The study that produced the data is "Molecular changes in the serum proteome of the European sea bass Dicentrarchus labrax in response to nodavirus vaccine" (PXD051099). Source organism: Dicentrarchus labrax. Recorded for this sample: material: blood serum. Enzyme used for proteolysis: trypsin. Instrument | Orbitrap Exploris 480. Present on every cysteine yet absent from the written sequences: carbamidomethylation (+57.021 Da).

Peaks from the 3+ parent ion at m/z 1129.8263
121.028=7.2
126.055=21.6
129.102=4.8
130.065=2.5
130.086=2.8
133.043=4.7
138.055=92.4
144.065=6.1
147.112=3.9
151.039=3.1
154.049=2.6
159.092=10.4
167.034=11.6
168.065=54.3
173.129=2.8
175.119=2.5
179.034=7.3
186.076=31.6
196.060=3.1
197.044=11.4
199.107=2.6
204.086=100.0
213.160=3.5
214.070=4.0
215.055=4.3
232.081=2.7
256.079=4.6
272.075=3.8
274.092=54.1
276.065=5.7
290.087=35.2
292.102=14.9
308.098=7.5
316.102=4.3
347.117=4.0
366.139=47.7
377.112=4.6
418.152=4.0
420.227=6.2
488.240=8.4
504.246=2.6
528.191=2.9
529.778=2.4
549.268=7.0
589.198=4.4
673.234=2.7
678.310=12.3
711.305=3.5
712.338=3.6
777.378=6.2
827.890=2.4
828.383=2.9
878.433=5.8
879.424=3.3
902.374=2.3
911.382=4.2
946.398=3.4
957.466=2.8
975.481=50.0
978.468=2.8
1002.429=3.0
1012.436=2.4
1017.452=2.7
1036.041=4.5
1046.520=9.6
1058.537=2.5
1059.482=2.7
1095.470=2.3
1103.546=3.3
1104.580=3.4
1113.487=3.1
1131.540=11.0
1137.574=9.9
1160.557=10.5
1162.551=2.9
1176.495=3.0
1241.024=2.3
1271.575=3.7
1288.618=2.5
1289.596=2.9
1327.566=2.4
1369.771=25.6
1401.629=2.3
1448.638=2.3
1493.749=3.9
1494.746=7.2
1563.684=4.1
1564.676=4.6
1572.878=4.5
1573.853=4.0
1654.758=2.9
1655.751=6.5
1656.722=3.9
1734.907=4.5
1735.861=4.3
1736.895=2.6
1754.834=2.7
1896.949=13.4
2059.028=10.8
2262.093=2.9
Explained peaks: {"y1 +K": 147.112, "y3 +CL": 420.227, "y4 +E": 549.268, "y5 +E": 678.310, "y6 +V": 777.378, "y7 +T": 878.433, "y8 +P": 975.481, "y8(2+)": 488.240, "y9 +A": 1046.520, "y10 +N": 1160.557, "y11 +Q": 1288.618, "y12 +C": 1448.638, "y13 +D": 1563.684, "y1-H2O": 129.102, "y1-NH3": 130.086, "y8-H2O": 957.466, "immonium C(cam)": 133.043, "immonium W": 159.092, "y13 13C": 1564.676}
Interpretation: KCDTWSINSMGADGTTVDCQNAPTVEECLK
Confidence: probable
Other candidates: none found
Mods: only the fixed ones | Calculated mass: 3386.4523 Da | Mass error: +1.4 ppm | Bond coverage: 12 of 29 | Measured neutral mass: 3386.457 Da | Order not fixed by the main ion series: K1-V17, C28-L29